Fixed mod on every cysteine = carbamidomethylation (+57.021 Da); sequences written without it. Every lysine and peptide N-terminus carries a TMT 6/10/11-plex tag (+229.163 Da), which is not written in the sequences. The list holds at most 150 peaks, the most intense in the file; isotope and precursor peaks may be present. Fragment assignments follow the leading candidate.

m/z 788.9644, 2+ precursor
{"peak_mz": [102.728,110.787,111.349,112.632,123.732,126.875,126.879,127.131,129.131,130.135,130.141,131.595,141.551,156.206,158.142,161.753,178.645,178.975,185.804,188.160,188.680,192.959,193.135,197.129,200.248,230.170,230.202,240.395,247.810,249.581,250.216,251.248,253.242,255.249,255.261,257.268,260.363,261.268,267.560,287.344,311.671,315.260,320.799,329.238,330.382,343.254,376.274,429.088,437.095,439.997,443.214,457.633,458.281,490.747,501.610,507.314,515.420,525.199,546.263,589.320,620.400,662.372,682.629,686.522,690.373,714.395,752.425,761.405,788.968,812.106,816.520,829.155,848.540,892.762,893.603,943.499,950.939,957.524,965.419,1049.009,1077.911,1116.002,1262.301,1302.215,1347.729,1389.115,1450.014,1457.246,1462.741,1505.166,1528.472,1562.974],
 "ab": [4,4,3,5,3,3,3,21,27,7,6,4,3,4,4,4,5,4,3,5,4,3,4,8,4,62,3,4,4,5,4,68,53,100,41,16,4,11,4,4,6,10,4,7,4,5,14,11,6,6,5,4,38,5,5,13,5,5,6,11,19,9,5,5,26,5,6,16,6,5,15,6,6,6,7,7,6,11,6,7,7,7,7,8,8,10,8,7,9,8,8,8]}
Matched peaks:
y_1	376.274
y_2	507.314
y_3	620.400
y_5	816.520
b_1	343.254
b_2	458.281
b_3	589.320
b_4	690.373
b_5	761.405
b_7	957.524
a_1	315.260
a_4	662.372
precursor^2	788.968
intact tag	230.170
reporter ion	127.131
reporter ion	129.131
reporter ion	130.135
reporter ion	130.141
Suggested sequence: IDMTAPVLMK, 0.99
Molecular formula: C65[13C]8H127N13[15N]2O18S2 | Mass error: +0.5 ppm | Matched intensity: 33% | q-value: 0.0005 | From protein: Heme-binding protein 1 (A0A3Q2CXM8) | Position in protein: 92-101 | Taxon: Cyprinodon variegatus | Order taken from the database: P6-V7

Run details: Sample from Cyprinodon variegatus. Experimental condition: run type: fraction series; material: liver; sex: male; TMT mix: 5 ethinyl estradiol 100 ng/L pools and 5 solvent control (DMSO) pools; time: 7 days exposure. Digest: trypsin. Source instrument: LTQ Orbitrap Elite.